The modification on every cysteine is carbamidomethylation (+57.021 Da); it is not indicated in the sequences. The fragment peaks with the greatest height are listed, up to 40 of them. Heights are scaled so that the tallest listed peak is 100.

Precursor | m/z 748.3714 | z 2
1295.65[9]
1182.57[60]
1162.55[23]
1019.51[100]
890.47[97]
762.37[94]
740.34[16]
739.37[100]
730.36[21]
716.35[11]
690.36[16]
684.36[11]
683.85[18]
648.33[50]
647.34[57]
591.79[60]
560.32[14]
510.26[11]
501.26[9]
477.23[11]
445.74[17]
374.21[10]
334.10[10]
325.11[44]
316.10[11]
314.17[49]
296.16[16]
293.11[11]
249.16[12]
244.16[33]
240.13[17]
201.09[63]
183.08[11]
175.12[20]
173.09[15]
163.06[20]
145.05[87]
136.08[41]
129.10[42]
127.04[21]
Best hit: EALYEKDSSVQAR, probability 99%
Mods: none | Precursor error: -2.1 ppm | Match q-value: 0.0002 | Stretches of unproven order: S9-V10, Q11-A12
Annotation: 739.37 [precursor-H2O++], 1019.51 [y9], 890.47 [y8], 762.37 [y7], 201.09 [b2], 1182.57 [y10], 591.79 [y10++], 647.34 [y6], 648.33 [y11++], 314.17 [b3], 136.08 [imm(Y)], 175.12 [y1], 683.85 [y12++], 445.74 [y8++], 296.16 [b3-H2O], 173.09 [a2], 560.32 [y5], 293.11 [int(YE)], 510.26 [y9++], 477.23 [b4], 183.08 [b2-H2O], 374.21 [y3], 1295.65 [y11], 501.26 [y9-H2O++]

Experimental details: For digestion, trypsin was used. Fragmented by HCD.